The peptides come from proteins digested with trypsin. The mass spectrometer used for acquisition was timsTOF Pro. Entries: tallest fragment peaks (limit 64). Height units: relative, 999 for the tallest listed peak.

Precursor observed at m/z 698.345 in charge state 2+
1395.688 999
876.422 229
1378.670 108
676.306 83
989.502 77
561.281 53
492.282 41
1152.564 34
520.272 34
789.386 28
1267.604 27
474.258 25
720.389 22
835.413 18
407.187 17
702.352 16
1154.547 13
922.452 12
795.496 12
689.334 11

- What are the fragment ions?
    561.281 y5
  676.306 y6 +D
  789.386 y7 +I
  876.422 y8 +S
  989.502 y9 +I
  1152.564 y10 +Y
  1267.604 y11 +D
  407.187 b3 +KDY
  520.272 b4 +I
  720.389 b6 +SI
  835.413 b7 +D
  922.452 b8 +S
  492.282 a4
  689.334 precursor-H2O++
  1395.688 precursor

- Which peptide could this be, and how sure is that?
  KDYISIDSPMAR, 99%

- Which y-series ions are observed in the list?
  y5, y6, y7, y8, y9, y10 and y11.